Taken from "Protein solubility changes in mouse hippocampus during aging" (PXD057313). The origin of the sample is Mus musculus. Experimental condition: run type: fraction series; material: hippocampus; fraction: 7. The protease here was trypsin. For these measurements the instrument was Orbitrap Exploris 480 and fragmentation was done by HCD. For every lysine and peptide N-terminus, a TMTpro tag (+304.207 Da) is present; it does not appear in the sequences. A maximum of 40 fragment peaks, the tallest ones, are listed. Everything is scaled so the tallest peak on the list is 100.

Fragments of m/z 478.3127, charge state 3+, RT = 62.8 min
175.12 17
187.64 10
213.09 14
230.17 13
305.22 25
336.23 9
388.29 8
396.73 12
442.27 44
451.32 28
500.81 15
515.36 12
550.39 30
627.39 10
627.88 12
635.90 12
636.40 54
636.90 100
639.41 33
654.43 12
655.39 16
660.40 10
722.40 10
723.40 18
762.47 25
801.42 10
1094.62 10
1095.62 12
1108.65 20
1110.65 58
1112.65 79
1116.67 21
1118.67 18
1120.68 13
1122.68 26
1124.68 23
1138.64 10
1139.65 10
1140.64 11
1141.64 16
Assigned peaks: 305.22 is cleaved tag, 336.23 is b3++, 442.27 is b5++, 451.32 is y1, 515.36 is b2, 550.39 is y2, 654.43 is b3-NH3, 762.47 is y4
Leading candidate: PLRPDVK
Confidence: 70%
Lower-ranked matches: other [30%]
Observed mass: 1431.916 Da